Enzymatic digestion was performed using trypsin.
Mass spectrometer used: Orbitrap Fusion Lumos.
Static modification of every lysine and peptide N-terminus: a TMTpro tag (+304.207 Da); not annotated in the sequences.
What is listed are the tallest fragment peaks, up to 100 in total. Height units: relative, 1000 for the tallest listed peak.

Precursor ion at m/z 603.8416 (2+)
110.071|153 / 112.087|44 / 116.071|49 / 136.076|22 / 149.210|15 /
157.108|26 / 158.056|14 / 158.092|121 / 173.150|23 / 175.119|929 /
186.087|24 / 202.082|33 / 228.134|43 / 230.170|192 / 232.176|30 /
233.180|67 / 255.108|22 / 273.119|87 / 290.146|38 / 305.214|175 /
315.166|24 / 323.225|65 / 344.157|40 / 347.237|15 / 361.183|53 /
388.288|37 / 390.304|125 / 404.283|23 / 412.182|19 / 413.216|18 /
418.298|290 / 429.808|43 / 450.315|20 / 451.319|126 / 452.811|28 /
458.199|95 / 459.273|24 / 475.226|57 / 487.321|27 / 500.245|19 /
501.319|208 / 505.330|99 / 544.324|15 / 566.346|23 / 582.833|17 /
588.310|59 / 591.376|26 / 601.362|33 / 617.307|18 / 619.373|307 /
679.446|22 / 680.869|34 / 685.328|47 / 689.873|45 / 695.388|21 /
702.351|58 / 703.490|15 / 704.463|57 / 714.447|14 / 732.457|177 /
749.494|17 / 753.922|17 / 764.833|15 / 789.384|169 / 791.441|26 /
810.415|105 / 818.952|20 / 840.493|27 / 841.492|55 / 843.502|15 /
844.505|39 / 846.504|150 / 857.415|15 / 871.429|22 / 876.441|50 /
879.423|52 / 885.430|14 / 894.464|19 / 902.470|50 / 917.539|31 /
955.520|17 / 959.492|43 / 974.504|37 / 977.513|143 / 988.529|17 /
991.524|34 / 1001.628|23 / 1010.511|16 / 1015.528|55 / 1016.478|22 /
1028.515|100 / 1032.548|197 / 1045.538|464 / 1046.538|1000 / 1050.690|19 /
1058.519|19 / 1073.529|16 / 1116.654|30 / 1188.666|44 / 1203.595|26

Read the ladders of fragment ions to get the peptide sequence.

The 2+ precursor at m/z 603.8416 corresponds to a neutral mass of 1205.669 Da.

y ions, from the C-terminus, starting at water plus a proton (19.018):
y1 175.119: +156.101 = R
y2 290.146: +115.027 = D
y3 361.183: +71.037 = A
y4 475.226: +114.043 = N
y5 588.310: +113.084 = L/I
y6 702.351: +114.041 = N
y7 789.384: +87.033 = S
Interval from the last y ion to the full peptide (MH+): 417.29 = L/I with the terminal +304.21

Here is the b series, read from the N-terminus and starting from a proton (1.007):
b1 418.298: +417.291 = L/I with the terminal +304.21
b2 505.330: +87.032 = S
b3 619.373: +114.043 = N
b4 732.457: +113.084 = L/I
b5 846.504: +114.047 = N
b6 917.539: +71.035 = A
The whole peptide (MH+ - H2O) lies 271.13 above the last b ion, matching a gap consistent with D + R

The match is the peptide LSNLNADR. Its calculated mass is 1205.669 Da. The mass differences alone cannot distinguish L from I.

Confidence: 99%
Peak identities:
112.087 → imm(R-17)
157.108 → y1-18
158.092 → y1-17
175.119 → y1
186.087 → internal-NA
202.082 → internal-SN
228.134 → internal-NL
273.119 → y2-17
290.146 → y2
305.214 → whole tag
315.166 → internal-SNL
344.157 → y3-17
361.183 → y3
390.304 → a1
413.216 → internal-NLNA
418.298 → b1
458.199 → y4-17
475.226 → y4
487.321 → b2-18
505.330 → b2
588.310 → y5
591.376 → a3
601.362 → b3-18
619.373 → b3
685.328 → y6-17
702.351 → y6
704.463 → a4
714.447 → b4-18
732.457 → b4
789.384 → y7
846.504 → b5
917.539 → b6
1015.528 → b7-17